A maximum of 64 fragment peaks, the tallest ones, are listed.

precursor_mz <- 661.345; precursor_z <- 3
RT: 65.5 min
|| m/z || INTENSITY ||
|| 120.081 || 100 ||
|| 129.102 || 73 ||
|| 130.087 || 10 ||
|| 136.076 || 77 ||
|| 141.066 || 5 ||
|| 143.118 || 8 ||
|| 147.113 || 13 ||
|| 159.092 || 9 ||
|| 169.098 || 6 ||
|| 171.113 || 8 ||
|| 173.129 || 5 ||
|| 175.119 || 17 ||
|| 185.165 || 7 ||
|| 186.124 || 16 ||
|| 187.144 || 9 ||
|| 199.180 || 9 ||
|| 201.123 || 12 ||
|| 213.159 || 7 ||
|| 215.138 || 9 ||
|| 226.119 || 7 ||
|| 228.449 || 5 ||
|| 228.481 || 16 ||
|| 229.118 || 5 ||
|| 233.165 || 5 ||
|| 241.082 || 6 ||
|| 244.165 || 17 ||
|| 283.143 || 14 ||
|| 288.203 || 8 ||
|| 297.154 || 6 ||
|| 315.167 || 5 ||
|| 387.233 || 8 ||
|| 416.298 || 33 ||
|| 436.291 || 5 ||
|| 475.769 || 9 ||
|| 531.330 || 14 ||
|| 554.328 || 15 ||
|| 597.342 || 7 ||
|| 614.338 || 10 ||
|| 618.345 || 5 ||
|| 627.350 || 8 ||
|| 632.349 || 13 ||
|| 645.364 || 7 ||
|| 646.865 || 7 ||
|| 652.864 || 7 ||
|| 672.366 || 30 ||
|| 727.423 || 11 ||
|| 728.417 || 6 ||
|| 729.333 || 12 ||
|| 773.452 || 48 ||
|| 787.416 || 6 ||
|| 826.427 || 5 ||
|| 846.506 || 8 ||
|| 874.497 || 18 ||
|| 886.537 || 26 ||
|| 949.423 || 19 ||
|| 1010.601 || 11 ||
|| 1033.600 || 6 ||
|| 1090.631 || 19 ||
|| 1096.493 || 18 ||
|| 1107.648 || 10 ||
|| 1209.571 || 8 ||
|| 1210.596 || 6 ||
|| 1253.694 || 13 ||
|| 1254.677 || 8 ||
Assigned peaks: y1 = 147.113 | y3 = 416.298 | y4 = 531.330 | y6 = 773.452 | y6++ = 387.233 | y7 = 886.537 | y8 = 1033.600 | y9 = 1090.631 | y10 = 1253.694 | y10++ = 627.350 | b2 = 186.124 | b3 = 315.167 | b7 = 729.333 | b9 = 949.423 | b10 = 1096.493 | b11 = 1209.571 | y1-H2O = 129.102 | y1-NH3 = 130.087 | y10-H2O++ = 618.345 | b2-NH3 = 169.098 | b3-H2O = 297.154 | internal DI-CO = 201.123 | internal DI = 229.118 | imm. F = 120.081 | imm. Y = 136.076
Plausible peptides:
1) GKEEEGVYGFLIEDIRK, probability 99%
Modified residues: none | Chemical formula: C89H140N22O29 | Theoretical neutral mass: 1981.0157 Da | Intensity explained: 60% | Bonds covered: 10 of 16 | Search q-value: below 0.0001 | Protein's organism: Homo sapiens | Residues whose order the peaks leave open: G1-K2, E4-V7, I12-E13, I15-R16

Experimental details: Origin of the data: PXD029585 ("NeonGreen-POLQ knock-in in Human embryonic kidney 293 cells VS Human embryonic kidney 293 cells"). Source species: Homo sapiens. Proteins were proteolysed with trypsin. Fragmentation: HCD; instrument: Orbitrap Exploris 480.